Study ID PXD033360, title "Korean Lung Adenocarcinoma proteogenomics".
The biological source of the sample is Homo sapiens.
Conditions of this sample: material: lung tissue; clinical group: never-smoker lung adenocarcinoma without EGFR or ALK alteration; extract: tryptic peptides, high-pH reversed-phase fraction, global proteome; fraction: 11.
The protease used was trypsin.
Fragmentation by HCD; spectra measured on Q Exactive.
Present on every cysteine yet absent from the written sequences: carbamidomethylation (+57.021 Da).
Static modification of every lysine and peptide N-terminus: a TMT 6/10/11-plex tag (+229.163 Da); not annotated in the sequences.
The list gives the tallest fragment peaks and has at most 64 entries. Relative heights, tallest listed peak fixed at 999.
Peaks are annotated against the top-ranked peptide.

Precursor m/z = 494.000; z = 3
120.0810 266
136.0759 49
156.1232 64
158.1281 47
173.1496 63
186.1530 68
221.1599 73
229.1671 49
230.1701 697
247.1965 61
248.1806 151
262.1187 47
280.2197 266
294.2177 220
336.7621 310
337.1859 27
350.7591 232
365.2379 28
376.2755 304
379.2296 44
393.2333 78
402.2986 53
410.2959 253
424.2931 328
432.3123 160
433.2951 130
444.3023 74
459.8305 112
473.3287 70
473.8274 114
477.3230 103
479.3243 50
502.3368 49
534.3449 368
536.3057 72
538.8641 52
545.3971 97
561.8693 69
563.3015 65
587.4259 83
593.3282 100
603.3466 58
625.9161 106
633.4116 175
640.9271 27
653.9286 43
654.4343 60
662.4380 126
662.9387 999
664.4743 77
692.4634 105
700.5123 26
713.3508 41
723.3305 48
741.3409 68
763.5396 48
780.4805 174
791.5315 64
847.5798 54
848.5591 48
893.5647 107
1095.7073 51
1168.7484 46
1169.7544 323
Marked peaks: 120.0810 F immonium; 230.1701 cleaved tag; 294.2177 b1^2+; 350.7591 b2^2+; 376.2755 y1; 424.2931 b3^2+; 473.8274 b4^2+; 477.3230 y2; 502.3368 b5^2+; 534.3449 y3; 587.4259 b1; 633.4116 y4; 700.5123 b2; 780.4805 y5; 847.5798 b3; 893.5647 y6
Peptide call: KIFVGTK - 99%
Elemental formula: C62[13C]12H125N12[15N]3O15 | Monoisotopic mass: 1478.9793 Da | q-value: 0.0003 | Protein match: Small ribosomal subunit protein eS4, X isoform (RPS4X, P62701) | Location: 128-134 | Stretches of unproven order: none